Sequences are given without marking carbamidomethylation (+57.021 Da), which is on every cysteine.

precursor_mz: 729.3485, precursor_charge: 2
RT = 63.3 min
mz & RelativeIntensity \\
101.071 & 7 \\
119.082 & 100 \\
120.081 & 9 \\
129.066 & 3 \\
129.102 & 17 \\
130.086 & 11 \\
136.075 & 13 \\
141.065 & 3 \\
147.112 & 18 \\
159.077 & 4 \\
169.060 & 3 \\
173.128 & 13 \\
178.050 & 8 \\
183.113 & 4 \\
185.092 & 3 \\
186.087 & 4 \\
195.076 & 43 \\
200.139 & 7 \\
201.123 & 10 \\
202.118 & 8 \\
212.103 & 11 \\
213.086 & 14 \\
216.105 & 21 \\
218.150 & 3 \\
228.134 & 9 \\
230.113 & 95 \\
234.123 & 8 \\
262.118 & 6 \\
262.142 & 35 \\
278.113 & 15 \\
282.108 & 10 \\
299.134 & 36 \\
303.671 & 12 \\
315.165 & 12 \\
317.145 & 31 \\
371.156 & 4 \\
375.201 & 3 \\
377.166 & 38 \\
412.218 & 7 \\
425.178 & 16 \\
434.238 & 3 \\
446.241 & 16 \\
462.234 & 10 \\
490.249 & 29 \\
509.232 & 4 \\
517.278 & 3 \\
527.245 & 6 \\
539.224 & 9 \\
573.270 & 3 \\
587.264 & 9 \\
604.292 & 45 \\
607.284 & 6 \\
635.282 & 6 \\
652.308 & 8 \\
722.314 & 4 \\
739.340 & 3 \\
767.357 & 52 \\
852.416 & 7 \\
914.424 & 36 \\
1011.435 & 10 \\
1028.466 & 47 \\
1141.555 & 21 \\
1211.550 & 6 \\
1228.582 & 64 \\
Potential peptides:
1. TQSLNFYNIDDK, probability 99%
Modifications: none | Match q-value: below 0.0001 | Source protein: Probable GTP-binding protein EngB (engB, Q8DUH9) | Observed mass: 1456.682 Da
Ion assignments: 147.112 is y1 +K, 262.142 is y2 +D, 377.166 is y3 +D, 490.249 is y4 +I, 604.292 is y5 +N, 767.357 is y6 +Y, 914.424 is y7 +F, 1028.466 is y8 +N, 1141.555 is y9 +L, 1228.582 is y10 +S, 230.113 is b2 +TQ, 317.145 is b3 +S, 129.102 is y1-H2O, 130.086 is y1-NH3, 587.264 is y5-NH3, 1011.435 is y8-NH3, 1211.550 is y10-NH3, 212.103 is b2-H2O, 213.086 is b2-NH3, 299.134 is b3-H2O, 412.218 is b4-H2O, 527.245 is b5-NH3, 202.118 is a2, 173.128 is internal-SL-CO, 183.113 is internal-SL-H2O, 200.139 is internal-LN-CO, 201.123 is internal-SL, 228.134 is internal-LN, 234.123 is internal-NF-CO, 262.118 is internal-NF, 278.113 is internal-YN, 315.165 is internal-SLN, 375.201 is internal-LNF, 425.178 is internal-NFY, 462.234 is internal-SLNF, 539.224 is internal-NFYN, 101.071 is immonium Q, 120.081 is immonium F, 136.075 is immonium Y

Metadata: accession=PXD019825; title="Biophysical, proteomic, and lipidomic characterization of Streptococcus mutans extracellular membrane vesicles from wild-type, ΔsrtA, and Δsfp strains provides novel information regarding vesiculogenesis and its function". Sampled organism(s): Streptococcus mutans serotype C. Sample conditions: material: cytoplasmic membrane; medium: Terleckyj defined medium; genotype: wild type. Enzymatic digestion was performed using trypsin. Note that the instrument was Q Exactive HF.